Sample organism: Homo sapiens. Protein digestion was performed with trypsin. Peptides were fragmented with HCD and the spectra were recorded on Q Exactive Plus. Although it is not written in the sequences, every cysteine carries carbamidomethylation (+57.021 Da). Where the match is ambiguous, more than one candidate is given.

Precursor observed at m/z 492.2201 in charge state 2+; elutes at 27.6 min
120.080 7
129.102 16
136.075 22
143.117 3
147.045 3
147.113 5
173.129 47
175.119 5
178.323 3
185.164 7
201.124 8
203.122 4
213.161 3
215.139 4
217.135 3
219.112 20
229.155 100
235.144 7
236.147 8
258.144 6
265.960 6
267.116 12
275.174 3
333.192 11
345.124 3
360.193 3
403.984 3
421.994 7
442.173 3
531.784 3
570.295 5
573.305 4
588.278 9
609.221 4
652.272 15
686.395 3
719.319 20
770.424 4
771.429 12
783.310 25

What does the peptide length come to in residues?
8 residues in total.

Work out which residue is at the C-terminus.
K, that is, lysine.

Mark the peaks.
147.113 is y1, 333.192 is y2, 652.272 is y5, 783.310 is y6, 201.124 is b2, 129.102 is y1-18, 588.278 is y5-64, 719.319 is y6-64, 173.129 is a2

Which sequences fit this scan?
#1 SLMGM(ox)DWK (0.95)

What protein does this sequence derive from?
Probable serine carboxypeptidase CPVL (CPVL, Q9H3G5), residues 399 to 406.